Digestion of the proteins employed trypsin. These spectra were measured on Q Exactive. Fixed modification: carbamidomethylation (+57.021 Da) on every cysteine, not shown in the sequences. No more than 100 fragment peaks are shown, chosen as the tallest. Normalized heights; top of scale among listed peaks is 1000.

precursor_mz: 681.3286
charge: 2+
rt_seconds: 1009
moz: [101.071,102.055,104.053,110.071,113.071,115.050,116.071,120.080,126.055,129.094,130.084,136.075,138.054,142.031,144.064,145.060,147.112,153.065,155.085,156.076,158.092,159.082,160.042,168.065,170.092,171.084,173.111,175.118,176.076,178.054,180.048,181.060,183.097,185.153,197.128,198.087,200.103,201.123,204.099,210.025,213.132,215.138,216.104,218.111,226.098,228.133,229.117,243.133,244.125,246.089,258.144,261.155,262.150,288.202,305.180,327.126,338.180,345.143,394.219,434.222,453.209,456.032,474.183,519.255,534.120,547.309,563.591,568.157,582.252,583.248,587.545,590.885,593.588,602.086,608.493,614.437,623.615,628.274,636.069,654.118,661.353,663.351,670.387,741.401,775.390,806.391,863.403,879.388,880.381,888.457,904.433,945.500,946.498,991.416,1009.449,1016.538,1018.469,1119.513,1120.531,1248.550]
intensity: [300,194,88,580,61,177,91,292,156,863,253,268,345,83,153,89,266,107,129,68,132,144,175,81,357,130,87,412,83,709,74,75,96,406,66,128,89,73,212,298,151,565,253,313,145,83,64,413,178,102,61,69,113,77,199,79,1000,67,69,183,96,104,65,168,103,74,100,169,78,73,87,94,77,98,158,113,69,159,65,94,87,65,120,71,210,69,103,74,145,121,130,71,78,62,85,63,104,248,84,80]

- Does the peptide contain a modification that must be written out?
  No, none to report.

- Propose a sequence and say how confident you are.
    IETNENNLESAK (99%)

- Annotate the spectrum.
  102.055,immonium E
147.112,y1
201.123,y2-NH3
215.138,a2
243.133,b2
305.180,y3
434.222,y4
547.309,y5
661.353,y6
775.390,y7
904.433,y8
1018.469,y9
1119.513,y10
1248.550,y11

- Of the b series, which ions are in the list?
  b2.

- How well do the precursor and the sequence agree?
  The deviation from the calculated m/z of 681.3308 is -3.2 ppm.

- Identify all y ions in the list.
  y1, y3, y4, y5, y6, y7, y8, y9, y10 and y11.

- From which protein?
  Cytoskeleton-associated protein 4 (Ckap4, Q8BMK4), residues 540 to 551.